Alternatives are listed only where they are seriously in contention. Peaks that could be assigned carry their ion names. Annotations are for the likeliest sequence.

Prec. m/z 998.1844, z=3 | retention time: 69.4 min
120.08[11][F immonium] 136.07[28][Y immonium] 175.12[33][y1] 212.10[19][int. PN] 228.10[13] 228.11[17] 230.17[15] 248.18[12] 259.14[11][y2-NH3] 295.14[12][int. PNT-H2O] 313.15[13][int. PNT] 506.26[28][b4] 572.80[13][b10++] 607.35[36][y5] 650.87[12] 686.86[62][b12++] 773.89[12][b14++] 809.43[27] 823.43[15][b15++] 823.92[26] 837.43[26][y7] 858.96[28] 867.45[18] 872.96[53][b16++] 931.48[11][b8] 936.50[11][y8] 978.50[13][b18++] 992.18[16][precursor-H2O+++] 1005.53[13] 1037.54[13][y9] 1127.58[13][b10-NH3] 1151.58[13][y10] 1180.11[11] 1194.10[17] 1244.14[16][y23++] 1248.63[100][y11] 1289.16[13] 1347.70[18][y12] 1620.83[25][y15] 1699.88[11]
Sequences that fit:
1) VSYRPTQVGRLDSSVVPNTVTEFAITR (0.90)
Molecular formula: C131H214N38O42 | Calculated mass: 2991.5778 Da | Precursor mass error: -15.5 ppm | Bond coverage: 13 of 26 | Protein's organism: Mus musculus | Precursor neutral mass: 2991.531 Da

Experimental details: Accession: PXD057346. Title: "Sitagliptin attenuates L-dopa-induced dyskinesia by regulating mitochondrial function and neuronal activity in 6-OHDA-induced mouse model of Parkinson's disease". Sample origin: Mus musculus. Conditions of this sample: run type: fraction series; material: striatum; mixed conditions: vehicle + L-dopa and sitagliptin + L-dopa; fraction: fraction 03. Enzyme used for proteolysis: trypsin. Tandem mass spectra were obtained on Orbitrap Exploris 240 by means of HCD fragmentation.